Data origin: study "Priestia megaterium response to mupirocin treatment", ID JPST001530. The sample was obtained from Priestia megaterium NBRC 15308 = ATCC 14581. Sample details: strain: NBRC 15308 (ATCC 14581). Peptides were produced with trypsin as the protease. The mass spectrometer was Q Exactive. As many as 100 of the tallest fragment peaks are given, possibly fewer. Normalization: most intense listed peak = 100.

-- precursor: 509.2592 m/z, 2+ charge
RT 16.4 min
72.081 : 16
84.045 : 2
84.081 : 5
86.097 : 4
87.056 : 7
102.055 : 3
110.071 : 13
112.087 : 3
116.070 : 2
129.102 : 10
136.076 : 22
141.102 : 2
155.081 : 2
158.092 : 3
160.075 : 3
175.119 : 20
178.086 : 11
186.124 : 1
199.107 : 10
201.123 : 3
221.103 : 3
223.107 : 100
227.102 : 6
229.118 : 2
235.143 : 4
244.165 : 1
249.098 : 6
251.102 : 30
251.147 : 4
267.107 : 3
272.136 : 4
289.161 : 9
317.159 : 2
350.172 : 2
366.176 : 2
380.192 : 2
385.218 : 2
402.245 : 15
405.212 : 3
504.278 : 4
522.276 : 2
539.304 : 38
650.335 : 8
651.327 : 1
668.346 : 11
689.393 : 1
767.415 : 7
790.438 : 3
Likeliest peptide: SYVEHLNR
Certainty: high, 99%
Modifications: none; Theoretical neutral mass: 1016.5039 Da; Precursor mass error: -0.1 ppm; Intensity explained: 81%; Taxon: Priestia megaterium; Observed mass: 1016.504 Da; Order not shown by the fragments: S1-Y2
Explained peaks:
imm V 72.08
imm E-H2O 84.05
imm L/I 86.10
imm N 87.06
imm E 102.06
imm H 110.07
imm R-NH3 112.09
imm Y 136.08
y1-NH3 158.09
y1 175.12
int. VE-CO 201.12
a2 223.11
int. VE 229.12
int. EH-H2O 249.10
b2 251.10
int. EH 267.11
y2-NH3 272.14
y2 289.16
b3 350.17
int. VEH 366.18
int. EHL 380.19
y3-NH3 385.22
y3 402.25
y4-NH3 522.28
y4 539.30
y5-H2O 650.34
y5 668.35
y6 767.42